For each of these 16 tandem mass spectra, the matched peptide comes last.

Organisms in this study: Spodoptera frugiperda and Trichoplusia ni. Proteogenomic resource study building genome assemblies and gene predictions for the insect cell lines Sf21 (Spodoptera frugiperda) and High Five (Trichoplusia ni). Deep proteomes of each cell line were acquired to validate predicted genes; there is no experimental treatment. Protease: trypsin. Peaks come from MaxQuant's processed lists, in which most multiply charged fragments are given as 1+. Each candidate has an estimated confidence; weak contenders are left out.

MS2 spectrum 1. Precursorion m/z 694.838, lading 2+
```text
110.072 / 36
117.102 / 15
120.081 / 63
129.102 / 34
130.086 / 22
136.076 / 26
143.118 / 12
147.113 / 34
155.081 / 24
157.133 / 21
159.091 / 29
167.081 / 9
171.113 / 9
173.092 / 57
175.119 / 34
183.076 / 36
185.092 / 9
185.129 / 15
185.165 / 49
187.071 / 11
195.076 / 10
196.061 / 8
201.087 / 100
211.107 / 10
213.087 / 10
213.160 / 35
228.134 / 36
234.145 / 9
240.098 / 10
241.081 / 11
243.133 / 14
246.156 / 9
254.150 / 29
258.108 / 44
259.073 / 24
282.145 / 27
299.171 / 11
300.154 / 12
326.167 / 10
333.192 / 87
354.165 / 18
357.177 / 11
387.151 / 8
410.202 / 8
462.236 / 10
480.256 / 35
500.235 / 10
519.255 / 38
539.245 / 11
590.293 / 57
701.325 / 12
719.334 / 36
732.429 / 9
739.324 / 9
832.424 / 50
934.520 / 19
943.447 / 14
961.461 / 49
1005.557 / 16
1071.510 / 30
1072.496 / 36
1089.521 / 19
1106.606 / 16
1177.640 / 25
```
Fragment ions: 147.113 y1 +K; 333.192 y2 +W; 462.236 y3 +E; 519.255 y4 +G; 590.293 y5 +A; 719.334 y6 +E; 832.424 y7 +L; 961.461 y8 +E; 1089.521 y9 +Q; 201.087 b2 +EA; 300.154 b3 +V; 129.102 y1-18; 130.086 y1-17; 701.325 y6-18; 943.447 y8-18; 1071.510 y9-18; 1072.496 y9-17; 183.076 b2-18; 282.145 b3-18; 410.202 b4-18; 539.245 b5-18; 173.092 a2; 143.118 internal-AV-28; 171.113 internal-AV; 187.071 internal-GE; 228.134 internal-VQ; 240.098 internal-QE-18; 243.133 internal-EL; 258.108 internal-QE; 299.171 internal-AVQ; 357.177 internal-VQE; 387.151 internal-EAGE; 500.235 internal-QELE; 159.091 immonium W
Peptide: EAVQELEAGEWK (0.99)
Monoisotopic mass: 1387.6620 Da
Backbone bonds with an ion: 10 of 11
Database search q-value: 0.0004

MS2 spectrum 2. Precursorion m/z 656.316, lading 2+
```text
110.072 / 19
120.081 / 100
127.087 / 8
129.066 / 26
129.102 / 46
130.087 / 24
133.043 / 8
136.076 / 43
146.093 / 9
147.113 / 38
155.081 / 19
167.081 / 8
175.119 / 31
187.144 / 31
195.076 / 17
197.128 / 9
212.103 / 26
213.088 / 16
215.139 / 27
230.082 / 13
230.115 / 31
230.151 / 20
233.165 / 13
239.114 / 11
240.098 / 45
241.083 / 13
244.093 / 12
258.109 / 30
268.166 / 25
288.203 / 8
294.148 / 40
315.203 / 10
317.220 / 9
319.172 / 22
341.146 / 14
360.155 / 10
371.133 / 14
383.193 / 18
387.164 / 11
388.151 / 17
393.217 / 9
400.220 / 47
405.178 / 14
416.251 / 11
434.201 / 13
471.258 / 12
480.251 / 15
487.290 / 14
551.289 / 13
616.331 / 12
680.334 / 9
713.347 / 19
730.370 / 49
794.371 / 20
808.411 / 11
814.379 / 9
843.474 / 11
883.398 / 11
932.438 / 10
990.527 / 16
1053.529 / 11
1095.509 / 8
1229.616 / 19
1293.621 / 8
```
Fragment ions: 147.113 y1 +K; 294.148 y2 +M(ox); 393.217 y3 +V; 480.251 y4 +S; 551.289 y5 +A; 680.334 y6 +E; 794.371 y7 +N; 258.109 b2 +QE; 405.178 b3 +F; 129.102 y1-18; 130.087 y1-17; 230.151 y2-64; 416.251 y4-64; 487.290 y5-64; 616.331 y6-64; 730.370 y7-64; 990.527 y9-64; 240.098 b2-18; 241.083 b2-17; 387.164 b3-18; 388.151 b3-17; 814.379 b7-18; 230.115 a2; 120.081 immonium F
Peptide: QEFLNEASVM(ox)K (0.99)
Monoisotopic mass: 1310.6177 Da
Backbone bonds with an ion: 9 of 10
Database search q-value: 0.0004

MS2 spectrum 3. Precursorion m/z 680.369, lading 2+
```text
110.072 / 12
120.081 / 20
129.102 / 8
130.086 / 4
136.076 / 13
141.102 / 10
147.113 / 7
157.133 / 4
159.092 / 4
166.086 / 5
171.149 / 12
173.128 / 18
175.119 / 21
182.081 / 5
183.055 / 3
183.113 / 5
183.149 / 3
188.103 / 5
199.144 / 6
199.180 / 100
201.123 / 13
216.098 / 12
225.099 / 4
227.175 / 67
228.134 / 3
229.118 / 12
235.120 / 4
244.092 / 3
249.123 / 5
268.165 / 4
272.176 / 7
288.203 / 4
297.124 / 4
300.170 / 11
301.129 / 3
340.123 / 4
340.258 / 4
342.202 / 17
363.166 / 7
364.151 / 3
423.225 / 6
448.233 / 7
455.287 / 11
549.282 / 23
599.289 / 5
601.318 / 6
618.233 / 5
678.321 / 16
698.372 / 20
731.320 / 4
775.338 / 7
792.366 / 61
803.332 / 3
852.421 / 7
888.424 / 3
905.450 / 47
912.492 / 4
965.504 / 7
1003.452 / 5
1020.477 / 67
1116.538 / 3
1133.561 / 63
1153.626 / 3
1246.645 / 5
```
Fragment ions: 175.119 y1 +R; 288.203 y2 +L; 448.233 y3 +C(cam); 549.282 y4 +T; 678.321 y5 +E; 792.366 y6 +N; 905.450 y7 +I; 1020.477 y8 +D; 1133.561 y9 +L; 1246.645 y10 +L; 227.175 b2 +LL; 340.258 b3 +L; 455.287 b4 +D; 775.338 y6-17; 888.424 y7-17; 1003.452 y8-17; 1116.538 y9-17; 199.180 a2; 201.123 internal-LD-28; 216.098 internal-NE-28; 228.134 internal-IN; 229.118 internal-LD; 244.092 internal-NE; 342.202 internal-LLD
Peptide: LLLDINETC(cam)LR (0.99)
Monoisotopic mass: 1358.7228 Da
Backbone bonds with an ion: 10 of 10
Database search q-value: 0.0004

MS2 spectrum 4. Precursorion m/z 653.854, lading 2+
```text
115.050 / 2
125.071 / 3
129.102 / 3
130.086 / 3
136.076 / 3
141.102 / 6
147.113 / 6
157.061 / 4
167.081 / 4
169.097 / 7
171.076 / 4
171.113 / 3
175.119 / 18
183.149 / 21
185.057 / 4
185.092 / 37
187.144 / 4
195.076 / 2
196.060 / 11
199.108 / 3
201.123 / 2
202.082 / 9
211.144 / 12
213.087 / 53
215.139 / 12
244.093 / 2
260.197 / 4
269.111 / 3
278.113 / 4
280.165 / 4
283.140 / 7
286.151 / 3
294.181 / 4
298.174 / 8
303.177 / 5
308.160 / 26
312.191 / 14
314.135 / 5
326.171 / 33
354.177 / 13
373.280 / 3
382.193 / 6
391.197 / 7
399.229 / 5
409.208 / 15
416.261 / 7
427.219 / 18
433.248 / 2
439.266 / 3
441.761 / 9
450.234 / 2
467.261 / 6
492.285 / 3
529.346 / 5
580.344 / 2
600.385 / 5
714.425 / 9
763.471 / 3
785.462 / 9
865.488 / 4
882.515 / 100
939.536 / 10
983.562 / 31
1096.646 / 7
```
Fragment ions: 147.113 y1 +K; 260.197 y2 +I; 373.280 y3 +I; 763.471 y6 +YNI; 202.082 b2 +SN; 129.102 y1-18; 130.086 y1-17; 185.057 b2-17; 136.076 immonium Y
Peptide: SNENVYNIIIK (0.90)
Monoisotopic mass: 1305.6929 Da
Backbone bonds with an ion: 5 of 10
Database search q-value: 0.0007

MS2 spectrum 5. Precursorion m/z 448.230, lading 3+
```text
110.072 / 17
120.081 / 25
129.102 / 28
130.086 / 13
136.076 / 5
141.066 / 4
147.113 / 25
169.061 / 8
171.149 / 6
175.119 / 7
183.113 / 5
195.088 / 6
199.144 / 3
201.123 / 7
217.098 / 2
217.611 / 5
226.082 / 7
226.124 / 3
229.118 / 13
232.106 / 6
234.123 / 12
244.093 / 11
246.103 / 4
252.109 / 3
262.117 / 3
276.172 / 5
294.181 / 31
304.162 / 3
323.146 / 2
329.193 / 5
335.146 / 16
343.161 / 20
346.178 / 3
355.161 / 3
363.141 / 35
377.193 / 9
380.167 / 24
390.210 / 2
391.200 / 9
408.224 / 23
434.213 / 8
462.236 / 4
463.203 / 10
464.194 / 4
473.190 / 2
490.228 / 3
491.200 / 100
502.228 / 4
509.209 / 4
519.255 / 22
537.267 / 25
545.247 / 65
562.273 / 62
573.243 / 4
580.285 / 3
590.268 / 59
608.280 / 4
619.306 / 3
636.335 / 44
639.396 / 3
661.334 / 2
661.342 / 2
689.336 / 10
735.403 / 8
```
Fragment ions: 147.113 y1 +K; 294.181 y2 +F; 408.224 y3 +N; 537.267 y4 +E; 636.335 y5 +V; 735.403 y6 +V; 244.093 b3 +EGG; 509.209 b5 +HQ; 608.280 b6 +V; 129.102 y1-18; 130.086 y1-17; 276.172 y2-18; 390.210 y3-18; 391.200 y3-17; 519.255 y4-18; 619.306 y5-17; 169.061 b2-18; 226.082 b3-18; 363.141 b4-18; 491.200 b5-18; 246.103 b5-18^2+; 590.268 b6-18; 689.336 b7-18; 580.285 a6; 171.149 internal-VV-28; 195.088 internal-GH; 199.144 internal-VV; 201.123 internal-VE-28; 229.118 internal-VE; 234.123 internal-NF-28; 252.109 internal-GGH; 262.117 internal-NF; 323.146 internal-GHQ; 343.161 internal-VEN; 380.167 internal-GGHQ; 490.228 internal-VENF; 110.072 immonium H; 120.081 immonium F
Peptide: EGGHQVVVENFK (0.99)
Monoisotopic mass: 1341.6677 Da
Backbone bonds with an ion: 8 of 11
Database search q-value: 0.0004

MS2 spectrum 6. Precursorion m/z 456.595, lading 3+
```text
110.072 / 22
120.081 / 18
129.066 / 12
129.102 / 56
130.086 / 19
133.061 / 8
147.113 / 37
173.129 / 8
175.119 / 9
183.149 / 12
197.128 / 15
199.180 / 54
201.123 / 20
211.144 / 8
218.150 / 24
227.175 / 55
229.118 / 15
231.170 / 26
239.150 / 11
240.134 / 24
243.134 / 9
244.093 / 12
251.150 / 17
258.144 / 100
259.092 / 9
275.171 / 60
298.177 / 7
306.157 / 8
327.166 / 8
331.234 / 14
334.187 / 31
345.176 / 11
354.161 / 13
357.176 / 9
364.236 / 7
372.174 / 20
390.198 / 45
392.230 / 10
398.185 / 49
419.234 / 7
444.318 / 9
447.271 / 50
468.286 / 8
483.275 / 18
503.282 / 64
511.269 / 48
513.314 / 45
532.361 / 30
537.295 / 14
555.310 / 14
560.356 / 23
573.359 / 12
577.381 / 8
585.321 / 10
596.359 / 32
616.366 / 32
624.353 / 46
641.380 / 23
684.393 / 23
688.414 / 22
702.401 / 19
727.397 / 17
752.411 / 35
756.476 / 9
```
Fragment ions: 147.113 y1 +K; 275.171 y2 +Q; 390.198 y3 +D; 503.282 y4 +L; 616.366 y5 +I; 398.185 b3 +M(ox)LH; 511.269 b4 +L; 624.353 b5 +L; 752.411 b6 +Q; 129.102 y1-18; 130.086 y1-17; 258.144 y2-17; 727.397 y6-17; 197.128 b2-64; 334.187 b3-64; 447.271 b4-64; 560.356 b5-64; 688.414 b6-64; 483.275 a4; 596.359 a5; 684.393 p^2+; 357.176 internal-LDQ; 364.236 internal-LHL; 110.072 immonium H
Peptide: M(ox)LHLLQILDQK (0.99)
Monoisotopic mass: 1366.7643 Da
Backbone bonds with an ion: 8 of 10
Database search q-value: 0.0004

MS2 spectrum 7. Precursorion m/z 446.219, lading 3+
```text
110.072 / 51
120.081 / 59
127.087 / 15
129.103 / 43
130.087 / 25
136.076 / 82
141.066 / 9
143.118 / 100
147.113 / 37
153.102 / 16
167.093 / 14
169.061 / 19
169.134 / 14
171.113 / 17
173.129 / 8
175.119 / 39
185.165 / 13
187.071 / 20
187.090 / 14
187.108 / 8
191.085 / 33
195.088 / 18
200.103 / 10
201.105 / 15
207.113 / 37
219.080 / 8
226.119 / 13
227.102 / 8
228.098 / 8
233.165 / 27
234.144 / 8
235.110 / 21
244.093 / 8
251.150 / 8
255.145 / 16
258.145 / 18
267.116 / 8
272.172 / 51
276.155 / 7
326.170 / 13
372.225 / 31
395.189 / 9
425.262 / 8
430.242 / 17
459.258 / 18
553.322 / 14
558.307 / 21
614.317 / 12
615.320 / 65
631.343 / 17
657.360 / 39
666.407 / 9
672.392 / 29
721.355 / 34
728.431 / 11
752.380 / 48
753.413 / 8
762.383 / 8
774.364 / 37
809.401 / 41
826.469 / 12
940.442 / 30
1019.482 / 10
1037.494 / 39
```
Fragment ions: 175.119 y1 +R; 272.172 y2 +P; 430.242 y4 +SA; 615.320 y7 +GGA; 752.380 y8 +H; 809.401 y9 +G; 940.442 y10 +M; 1037.494 y11 +P; 187.071 b2 +EG; 255.145 y2-17; 207.113 y4-17^2+; 1019.482 y11-18; 169.061 b2-18; 110.072 immonium H
Peptide: EGLPMGHGGASAPR (0.99)
Monoisotopic mass: 1335.6354 Da
Backbone bonds with an ion: 9 of 13
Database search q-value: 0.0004
Species: Spodoptera frugiperda

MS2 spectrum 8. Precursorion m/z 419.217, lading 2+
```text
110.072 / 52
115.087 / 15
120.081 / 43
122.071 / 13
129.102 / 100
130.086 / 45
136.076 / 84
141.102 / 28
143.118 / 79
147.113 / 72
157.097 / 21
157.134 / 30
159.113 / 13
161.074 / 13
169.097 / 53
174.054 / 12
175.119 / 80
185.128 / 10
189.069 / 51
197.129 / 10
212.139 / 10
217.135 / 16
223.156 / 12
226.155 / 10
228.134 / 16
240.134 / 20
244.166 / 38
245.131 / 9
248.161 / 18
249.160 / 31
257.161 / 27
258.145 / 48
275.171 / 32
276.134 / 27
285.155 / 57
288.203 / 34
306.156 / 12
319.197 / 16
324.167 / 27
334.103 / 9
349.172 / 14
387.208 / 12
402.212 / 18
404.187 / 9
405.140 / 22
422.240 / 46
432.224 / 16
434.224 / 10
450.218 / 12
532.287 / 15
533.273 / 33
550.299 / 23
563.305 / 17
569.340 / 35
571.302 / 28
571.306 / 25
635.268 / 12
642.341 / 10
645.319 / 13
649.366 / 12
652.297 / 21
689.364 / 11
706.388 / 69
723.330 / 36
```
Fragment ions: 147.113 y1 +K; 275.171 y2 +Q; 422.240 y3 +F; 550.299 y4 +Q; 649.366 y5 +V; 706.388 y6 +G; 189.069 b2 +MG; 129.102 y1-18; 130.086 y1-17; 257.161 y2-18; 258.145 y2-17; 532.287 y4-18; 533.273 y4-17; 689.364 y6-17; 161.074 a2; 285.155 internal-GVQ; 432.224 internal-GVQF; 120.081 immonium F
Peptide: MGVQFQK (0.99)
Monoisotopic mass: 836.4215 Da
Backbone bonds with an ion: 6 of 6
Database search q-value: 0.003

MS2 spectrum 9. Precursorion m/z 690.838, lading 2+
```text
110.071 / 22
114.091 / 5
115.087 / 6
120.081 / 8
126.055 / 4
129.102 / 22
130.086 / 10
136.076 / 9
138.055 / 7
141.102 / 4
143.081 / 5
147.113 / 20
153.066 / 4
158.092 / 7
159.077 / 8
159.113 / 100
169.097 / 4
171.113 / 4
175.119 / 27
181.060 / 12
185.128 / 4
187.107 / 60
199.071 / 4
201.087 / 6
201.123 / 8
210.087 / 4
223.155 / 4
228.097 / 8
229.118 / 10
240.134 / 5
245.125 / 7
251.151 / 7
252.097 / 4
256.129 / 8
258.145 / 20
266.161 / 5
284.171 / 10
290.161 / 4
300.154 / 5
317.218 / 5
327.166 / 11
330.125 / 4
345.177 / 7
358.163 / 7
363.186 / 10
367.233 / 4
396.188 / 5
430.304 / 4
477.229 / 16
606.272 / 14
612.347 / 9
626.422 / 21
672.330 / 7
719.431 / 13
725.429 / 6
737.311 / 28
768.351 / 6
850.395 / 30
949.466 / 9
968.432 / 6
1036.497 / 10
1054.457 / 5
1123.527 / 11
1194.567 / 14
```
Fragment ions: 147.113 y1 +K; 363.186 y3 +SE; 477.229 y4 +N; 606.272 y5 +E; 737.311 y6 +M; 850.395 y7 +I; 949.466 y8 +V; 1036.497 y9 +S; 1123.527 y10 +S; 1194.567 y11 +A; 187.107 b2 +SV; 258.145 b3 +A; 345.177 b4 +S; 129.102 y1-18; 130.086 y1-17; 169.097 b2-18; 240.134 b3-18; 327.166 b4-18; 159.113 a2; 159.077 internal-AS; 171.113 internal-VA
Peptide: SVASSVIMENSEK (0.99)
Monoisotopic mass: 1379.6602 Da
Backbone bonds with an ion: 10 of 12
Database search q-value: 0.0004

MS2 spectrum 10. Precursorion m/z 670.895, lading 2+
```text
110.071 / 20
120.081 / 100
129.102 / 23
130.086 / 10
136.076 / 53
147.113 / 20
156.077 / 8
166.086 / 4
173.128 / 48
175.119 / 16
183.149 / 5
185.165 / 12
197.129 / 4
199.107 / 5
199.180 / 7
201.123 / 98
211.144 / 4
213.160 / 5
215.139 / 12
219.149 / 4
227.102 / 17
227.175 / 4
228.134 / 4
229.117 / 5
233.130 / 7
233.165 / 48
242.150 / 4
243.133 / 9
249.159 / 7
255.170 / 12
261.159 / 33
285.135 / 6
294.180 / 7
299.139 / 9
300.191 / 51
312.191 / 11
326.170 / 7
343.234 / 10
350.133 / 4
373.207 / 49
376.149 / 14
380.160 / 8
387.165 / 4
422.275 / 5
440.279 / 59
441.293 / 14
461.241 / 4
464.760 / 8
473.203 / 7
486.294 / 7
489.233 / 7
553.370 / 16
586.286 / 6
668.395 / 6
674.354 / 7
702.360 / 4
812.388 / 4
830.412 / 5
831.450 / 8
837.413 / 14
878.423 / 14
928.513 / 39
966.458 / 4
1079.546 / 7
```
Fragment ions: 147.113 y1 +K; 343.234 y3 +PV; 553.370 y5 +LP; 668.395 y6 +D; 928.513 y8 +PY; 464.760 y8^2+; 201.123 b2 +SL; 300.191 b3 +V; 129.102 y1-18; 130.086 y1-17; 422.275 y4-18; 173.128 a2; 183.149 internal-IP-28; 185.165 internal-LV-28; 197.129 internal-PV; 211.144 internal-IP; 213.160 internal-LV; 229.117 internal-DL; 294.180 internal-PPV; 326.170 internal-DLP; 376.149 internal-PYD; 489.233 internal-IPYD; 586.286 internal-PYDLP; 136.076 immonium Y
Peptide: SLVIPYDLPPVK (0.99)
Monoisotopic mass: 1339.7751 Da
Backbone bonds with an ion: 7 of 11
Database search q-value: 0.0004
Species: Spodoptera frugiperda

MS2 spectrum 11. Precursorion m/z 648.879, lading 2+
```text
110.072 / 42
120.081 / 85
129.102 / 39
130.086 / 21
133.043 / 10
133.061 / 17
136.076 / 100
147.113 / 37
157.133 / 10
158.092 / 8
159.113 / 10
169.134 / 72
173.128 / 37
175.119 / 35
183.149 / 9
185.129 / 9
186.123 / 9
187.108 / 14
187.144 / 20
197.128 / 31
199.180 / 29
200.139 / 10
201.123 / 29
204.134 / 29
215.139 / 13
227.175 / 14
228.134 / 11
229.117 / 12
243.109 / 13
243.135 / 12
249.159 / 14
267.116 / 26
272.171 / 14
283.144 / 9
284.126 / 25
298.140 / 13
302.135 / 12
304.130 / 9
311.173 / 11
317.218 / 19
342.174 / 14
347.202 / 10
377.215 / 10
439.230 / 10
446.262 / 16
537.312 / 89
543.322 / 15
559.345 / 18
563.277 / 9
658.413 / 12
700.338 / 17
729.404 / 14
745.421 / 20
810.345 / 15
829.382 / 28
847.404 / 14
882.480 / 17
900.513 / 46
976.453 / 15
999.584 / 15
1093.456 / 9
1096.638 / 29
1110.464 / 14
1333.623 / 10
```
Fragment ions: 147.113 y1 +K; 204.134 y2 +G; 317.218 y3 +L; 446.262 y4 +E; 559.345 y5 +I; 658.413 y6 +V; 900.513 y8 +NQ; 999.584 y9 +V; 1096.638 y10 +P; 201.123 b2 +LS; 129.102 y1-18; 130.086 y1-17; 186.123 y2-18; 187.108 y2-17; 173.128 a2; 311.173 internal-PVN; 439.230 internal-PVNQ
Peptide: LSPVNQVIELGK (0.99)
Monoisotopic mass: 1295.7449 Da
Backbone bonds with an ion: 9 of 11
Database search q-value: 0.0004
Species: Spodoptera frugiperda

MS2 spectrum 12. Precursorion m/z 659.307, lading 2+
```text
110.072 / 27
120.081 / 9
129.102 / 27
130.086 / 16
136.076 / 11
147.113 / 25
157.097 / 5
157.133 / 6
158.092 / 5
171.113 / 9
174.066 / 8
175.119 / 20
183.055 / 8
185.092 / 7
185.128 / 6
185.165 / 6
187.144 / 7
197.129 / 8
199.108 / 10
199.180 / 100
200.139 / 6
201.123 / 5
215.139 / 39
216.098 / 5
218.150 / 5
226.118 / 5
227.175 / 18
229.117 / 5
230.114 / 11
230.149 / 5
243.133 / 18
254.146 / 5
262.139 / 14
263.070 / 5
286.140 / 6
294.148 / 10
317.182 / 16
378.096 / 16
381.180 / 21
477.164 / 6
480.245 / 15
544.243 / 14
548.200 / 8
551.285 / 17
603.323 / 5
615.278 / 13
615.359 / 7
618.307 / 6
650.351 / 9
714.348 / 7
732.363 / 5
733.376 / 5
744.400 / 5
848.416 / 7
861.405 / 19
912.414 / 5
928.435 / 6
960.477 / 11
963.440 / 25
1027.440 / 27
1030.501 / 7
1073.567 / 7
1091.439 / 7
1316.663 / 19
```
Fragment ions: 147.113 y1 +K; 294.148 y2 +M(ox); 381.180 y3 +S; 544.243 y4 +Y; 615.278 y5 +A; 714.348 y6 +V; 1091.439 y9 +DDM(ox); 227.175 b2 +LI; 129.102 y1-18; 130.086 y1-17; 230.149 y2-64; 317.182 y3-64; 480.245 y4-64; 551.285 y5-64; 650.351 y6-64; 912.414 y8-64; 1027.440 y9-64; 199.180 a2; 378.096 internal-DDM(ox); 477.164 internal-DDM(ox)V; 136.076 immonium Y
Peptide: LIDDM(ox)VAYSM(ox)K (0.99)
Monoisotopic mass: 1316.5992 Da
Backbone bonds with an ion: 7 of 10
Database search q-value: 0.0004

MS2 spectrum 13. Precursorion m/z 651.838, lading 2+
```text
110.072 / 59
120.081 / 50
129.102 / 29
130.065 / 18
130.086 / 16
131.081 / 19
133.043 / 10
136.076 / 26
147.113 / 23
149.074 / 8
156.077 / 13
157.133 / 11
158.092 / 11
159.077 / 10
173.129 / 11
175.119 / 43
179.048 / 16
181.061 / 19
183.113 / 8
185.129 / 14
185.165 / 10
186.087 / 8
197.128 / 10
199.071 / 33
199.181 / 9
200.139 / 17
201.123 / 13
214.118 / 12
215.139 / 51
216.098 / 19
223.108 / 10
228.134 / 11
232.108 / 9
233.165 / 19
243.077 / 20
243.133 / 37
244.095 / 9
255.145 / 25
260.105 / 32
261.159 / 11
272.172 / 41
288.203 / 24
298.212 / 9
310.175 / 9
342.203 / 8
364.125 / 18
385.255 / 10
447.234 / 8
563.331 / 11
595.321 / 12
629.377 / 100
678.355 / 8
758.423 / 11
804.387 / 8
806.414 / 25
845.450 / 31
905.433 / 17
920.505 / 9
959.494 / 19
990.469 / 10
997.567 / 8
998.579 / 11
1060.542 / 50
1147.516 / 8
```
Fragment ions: 175.119 y1 +R; 272.172 y2 +P; 385.255 y3 +L; 629.377 y5 +PF; 758.423 y6 +E; 845.450 y7 +S; 959.494 y8 +N; 1060.542 y9 +T; 243.133 b2 +IE; 158.092 y1-17; 255.145 y2-17; 215.139 a2; 120.081 immonium F
Peptide: IETNSEPFLPR (0.99)
Monoisotopic mass: 1301.6616 Da
Backbone bonds with an ion: 8 of 10
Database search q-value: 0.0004

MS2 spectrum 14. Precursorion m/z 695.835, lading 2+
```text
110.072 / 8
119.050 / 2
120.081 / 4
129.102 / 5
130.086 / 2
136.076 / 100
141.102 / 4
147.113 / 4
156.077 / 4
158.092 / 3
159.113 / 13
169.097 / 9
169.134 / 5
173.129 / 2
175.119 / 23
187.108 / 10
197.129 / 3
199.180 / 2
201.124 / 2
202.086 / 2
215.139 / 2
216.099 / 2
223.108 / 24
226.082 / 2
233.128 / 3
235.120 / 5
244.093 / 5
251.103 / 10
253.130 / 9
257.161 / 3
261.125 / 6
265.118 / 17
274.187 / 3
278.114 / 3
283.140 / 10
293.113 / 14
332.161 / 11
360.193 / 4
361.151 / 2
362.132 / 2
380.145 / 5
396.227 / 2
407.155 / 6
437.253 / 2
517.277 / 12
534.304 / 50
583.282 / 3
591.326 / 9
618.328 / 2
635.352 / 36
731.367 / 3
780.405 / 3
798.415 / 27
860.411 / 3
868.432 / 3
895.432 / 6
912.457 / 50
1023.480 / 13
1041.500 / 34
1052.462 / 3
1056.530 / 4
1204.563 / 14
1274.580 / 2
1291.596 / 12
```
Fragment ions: 175.119 y1 +R; 274.187 y2 +V; 437.253 y3 +Y; 534.304 y4 +P; 635.352 y5 +T; 798.415 y6 +Y; 912.457 y7 +N; 1041.500 y8 +E; 1204.563 y9 +Y; 1291.596 y10 +S; 187.108 b2 +VS; 158.092 y1-17; 257.161 y2-17; 517.277 y4-17; 618.328 y5-17; 780.405 y6-18; 895.432 y7-17; 1274.580 y10-17; 169.097 b2-18; 332.161 b3-18; 159.113 a2; 216.099 internal-EN-28; 223.108 internal-SY-28; 226.082 internal-EN-18; 233.128 internal-PY-28; 244.093 internal-EN; 251.103 internal-SY; 261.125 internal-PY; 265.118 internal-YT; 278.114 internal-NY; 293.113 internal-YE; 360.193 internal-PYV; 362.132 internal-SYE-18; 380.145 internal-SYE; 407.155 internal-YEN; 136.076 immonium Y
Peptide: VSYENYTPYVR (0.99)
Monoisotopic mass: 1389.6565 Da
Backbone bonds with an ion: 10 of 10
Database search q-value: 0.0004

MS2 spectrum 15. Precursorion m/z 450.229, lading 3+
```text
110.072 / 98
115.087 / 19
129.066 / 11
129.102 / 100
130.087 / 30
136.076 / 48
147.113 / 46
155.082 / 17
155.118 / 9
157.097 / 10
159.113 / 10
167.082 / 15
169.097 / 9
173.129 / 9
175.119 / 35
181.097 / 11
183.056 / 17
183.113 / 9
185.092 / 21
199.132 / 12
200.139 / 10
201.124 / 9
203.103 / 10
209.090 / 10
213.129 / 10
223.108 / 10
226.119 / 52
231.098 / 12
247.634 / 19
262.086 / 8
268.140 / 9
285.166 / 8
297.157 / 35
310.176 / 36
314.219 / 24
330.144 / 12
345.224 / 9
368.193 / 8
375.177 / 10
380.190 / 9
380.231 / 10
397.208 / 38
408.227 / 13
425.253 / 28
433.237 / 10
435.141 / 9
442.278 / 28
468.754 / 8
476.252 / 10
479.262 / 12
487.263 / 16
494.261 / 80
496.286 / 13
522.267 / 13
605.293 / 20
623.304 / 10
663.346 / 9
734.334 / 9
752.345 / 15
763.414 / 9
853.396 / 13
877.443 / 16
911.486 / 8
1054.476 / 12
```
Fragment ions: 147.113 y1 +K; 310.176 y2 +Y; 397.208 y3 +S; 494.261 y4 +P; 247.634 y4^2+; 623.304 y5 +E; 752.345 y6 +E; 853.396 y7 +T; 200.139 b2 +KA; 425.253 b4 +PQ; 213.129 b4^2+; 496.286 b5 +A; 129.102 y1-18; 130.087 y1-17; 476.252 y4-18; 605.293 y5-18; 734.334 y6-18; 183.113 b2-17; 408.227 b4-17; 479.262 b5-17; 297.157 internal-APQ; 368.193 internal-APQA; 136.076 immonium Y
Peptide: KAPQATEEPSYK (0.99)
Monoisotopic mass: 1347.6670 Da
Backbone bonds with an ion: 9 of 11
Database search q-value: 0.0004
Species: Spodoptera frugiperda

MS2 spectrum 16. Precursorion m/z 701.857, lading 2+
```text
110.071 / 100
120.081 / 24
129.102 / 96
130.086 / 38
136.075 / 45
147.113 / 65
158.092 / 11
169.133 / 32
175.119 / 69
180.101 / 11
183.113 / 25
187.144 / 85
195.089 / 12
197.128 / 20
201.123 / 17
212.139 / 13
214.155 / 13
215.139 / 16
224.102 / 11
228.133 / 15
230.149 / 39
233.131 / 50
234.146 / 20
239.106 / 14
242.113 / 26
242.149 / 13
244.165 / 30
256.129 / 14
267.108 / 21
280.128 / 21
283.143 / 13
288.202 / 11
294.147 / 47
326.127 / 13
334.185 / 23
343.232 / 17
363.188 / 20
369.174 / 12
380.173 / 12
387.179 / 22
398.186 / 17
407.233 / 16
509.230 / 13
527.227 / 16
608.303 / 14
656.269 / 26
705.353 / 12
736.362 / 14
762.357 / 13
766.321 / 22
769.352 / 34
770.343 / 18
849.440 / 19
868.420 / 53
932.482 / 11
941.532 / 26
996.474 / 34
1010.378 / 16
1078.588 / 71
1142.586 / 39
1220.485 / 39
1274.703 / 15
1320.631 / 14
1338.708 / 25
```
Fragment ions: 147.113 y1 +K; 294.147 y2 +M(ox); 407.233 y3 +L; 1142.586 y9; 398.186 b3 +M(ox)IH; 527.227 b4 +E; 656.269 b5 +E; 769.352 b6 +L; 868.420 b7 +V; 996.474 b8 +Q; 129.102 y1-18; 130.086 y1-17; 230.149 y2-64; 343.232 y3-64; 941.532 y8-64; 1078.588 y9-64; 197.128 b2-64; 334.185 b3-64; 380.173 b3-18; 705.353 b6-64; 932.482 b8-64; 233.131 a2; 509.230 internal-IHEE; 110.071 immonium H
Peptide: M(ox)IHEELVQLM(ox)K (0.99)
Monoisotopic mass: 1401.6996 Da
Backbone bonds with an ion: 9 of 10
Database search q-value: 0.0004